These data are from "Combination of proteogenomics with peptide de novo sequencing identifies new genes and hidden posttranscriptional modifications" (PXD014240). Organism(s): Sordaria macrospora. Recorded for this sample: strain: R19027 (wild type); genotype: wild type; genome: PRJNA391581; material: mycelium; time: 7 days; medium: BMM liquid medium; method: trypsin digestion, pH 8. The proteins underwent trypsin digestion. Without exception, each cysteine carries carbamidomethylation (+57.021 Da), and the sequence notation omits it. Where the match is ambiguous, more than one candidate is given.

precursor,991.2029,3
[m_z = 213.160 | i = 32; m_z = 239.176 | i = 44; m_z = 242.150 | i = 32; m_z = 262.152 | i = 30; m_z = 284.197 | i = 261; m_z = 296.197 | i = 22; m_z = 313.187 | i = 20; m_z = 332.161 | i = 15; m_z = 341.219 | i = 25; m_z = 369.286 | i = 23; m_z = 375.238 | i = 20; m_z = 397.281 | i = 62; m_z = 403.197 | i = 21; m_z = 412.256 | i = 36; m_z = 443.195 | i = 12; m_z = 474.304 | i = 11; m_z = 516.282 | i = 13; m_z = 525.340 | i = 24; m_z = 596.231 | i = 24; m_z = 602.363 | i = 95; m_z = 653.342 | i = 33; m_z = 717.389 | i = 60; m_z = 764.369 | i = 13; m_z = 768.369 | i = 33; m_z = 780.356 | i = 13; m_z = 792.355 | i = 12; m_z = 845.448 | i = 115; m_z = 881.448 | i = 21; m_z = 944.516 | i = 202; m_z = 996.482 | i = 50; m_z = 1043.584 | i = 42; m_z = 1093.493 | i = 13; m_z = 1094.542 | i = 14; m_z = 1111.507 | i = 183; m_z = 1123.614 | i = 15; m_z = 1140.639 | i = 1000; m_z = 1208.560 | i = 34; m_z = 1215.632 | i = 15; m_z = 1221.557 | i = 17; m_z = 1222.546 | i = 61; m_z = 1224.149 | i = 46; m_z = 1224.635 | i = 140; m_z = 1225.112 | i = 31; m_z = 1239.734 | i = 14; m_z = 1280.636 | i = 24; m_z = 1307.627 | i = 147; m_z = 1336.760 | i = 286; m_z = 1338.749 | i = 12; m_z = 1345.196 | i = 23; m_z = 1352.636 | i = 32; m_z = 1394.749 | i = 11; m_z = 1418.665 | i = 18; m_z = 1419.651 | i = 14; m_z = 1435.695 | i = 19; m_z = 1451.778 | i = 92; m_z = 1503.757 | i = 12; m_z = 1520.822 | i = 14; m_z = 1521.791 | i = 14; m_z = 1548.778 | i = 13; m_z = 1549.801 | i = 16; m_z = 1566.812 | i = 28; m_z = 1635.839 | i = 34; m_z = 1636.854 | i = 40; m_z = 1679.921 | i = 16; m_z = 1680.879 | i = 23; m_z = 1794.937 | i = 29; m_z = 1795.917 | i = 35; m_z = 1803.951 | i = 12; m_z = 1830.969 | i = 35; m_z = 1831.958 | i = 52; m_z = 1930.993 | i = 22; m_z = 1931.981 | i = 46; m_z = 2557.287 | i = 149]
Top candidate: ALVIQPYAALHDLDDPVPVVQDQVISR
Posterior probability: 99%
PTMs: none
Calculated monoisotopic mass: 2970.5815 Da
Precursor error: +1.8 ppm
Share of listed intensity explained: 69%
Bond coverage: 17 of 26
Species: Sordaria macrospora
Specificity: one end was not made by the enzyme
Annotation:
m/z 1140.639: y10
m/z 1336.760: y12
m/z 284.197: b3
m/z 944.516: y8
m/z 2557.287: y23-H2O
m/z 845.448: y7
m/z 602.363: y5
m/z 1451.778: y13
m/z 397.281: b4
m/z 717.389: y6
m/z 1831.958: b17
m/z 1931.981: y17
m/z 1043.584: y9
m/z 1636.854: b15 isotope
m/z 1635.839: b15
m/z 653.342: int. PYAALH
m/z 242.150: int. IQ
m/z 213.160: int. LV
m/z 262.152: y2
m/z 1794.937: y16
m/z 1566.812: y14
m/z 341.219: int. VIQ
m/z 525.340: b5
m/z 369.286: a4
m/z 296.197: int. VPV
m/z 403.197: int. PYAA
m/z 375.238: y3
m/z 1549.801: y14-NH3
m/z 1123.614: y10-NH3
m/z 332.161: int. PYA
m/z 1520.822: b14
m/z 516.282: int. PYAAL
m/z 474.304: y4